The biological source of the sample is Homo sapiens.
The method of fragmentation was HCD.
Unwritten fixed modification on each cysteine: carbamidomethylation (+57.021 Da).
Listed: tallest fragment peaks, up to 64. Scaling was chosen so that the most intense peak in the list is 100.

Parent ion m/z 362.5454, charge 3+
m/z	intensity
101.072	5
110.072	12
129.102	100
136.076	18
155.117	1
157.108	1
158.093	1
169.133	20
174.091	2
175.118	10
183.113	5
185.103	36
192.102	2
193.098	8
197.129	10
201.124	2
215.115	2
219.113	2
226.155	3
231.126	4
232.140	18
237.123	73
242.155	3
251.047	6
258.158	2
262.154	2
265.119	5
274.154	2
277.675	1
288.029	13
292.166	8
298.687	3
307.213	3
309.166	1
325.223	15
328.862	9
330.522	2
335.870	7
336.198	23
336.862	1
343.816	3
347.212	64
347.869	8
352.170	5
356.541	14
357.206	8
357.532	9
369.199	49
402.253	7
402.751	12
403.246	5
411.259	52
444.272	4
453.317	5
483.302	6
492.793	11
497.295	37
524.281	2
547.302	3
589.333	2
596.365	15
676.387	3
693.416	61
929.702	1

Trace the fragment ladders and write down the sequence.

The neutral mass of the precursor (m/z 362.5454, 3+) is 1084.614 Da.

y series, read from the C-terminus, starting from water plus a proton (19.018):
y1 175.118: +156.100 = R
y2 232.140: +57.022 = G
y3 369.199: +137.059 = H
y4 497.295: +128.096 = K
y5 596.365: +99.070 = V
y6 693.416: +97.051 = P
How far from the last y ion to MH+? 392.21 = a gap (residues unknown)

b ladder from the N-terminus, baseline proton = 1.007:
b2 265.119: +264.112 = possibly T + Y (order not shown)
b ion 589.333: +324.214 = a gap (residues unknown)

Joining the ladders at b 265.119 and y 693.416: 128.09 = K

Combined: <264.112>KPVKHGR. These steps give only the mass of each gap.

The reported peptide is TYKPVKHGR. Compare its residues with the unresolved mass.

264.112 = TY (calculated 264.111)
Total: 1084.614 Da calculated, 1084.614 Da from the precursor.

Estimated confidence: high
Fragment ions:
175.118 y1+
232.140 y2+
369.199 y3+
185.103 y3++
497.295 y4+
596.365 y5+
298.687 y5++
693.416 y6+
347.212 y6++
411.259 y7++
492.793 y8++
328.862 y8+++
265.119 b2+
589.333 b5+
157.108 y1-H2O+
158.093 y1-NH3+
215.115 y2-NH3+
352.170 y3-NH3+
676.387 y6-NH3+
402.751 y7-NH3++
237.123 a2+
356.541 precursor-H2O+++
169.133 int(PV-CO)
197.129 int(PV)
226.155 int(KP)
292.166 int(YK)
325.223 int(KPV)
453.317 int(KPVK)
110.072 immonium H
136.076 immonium Y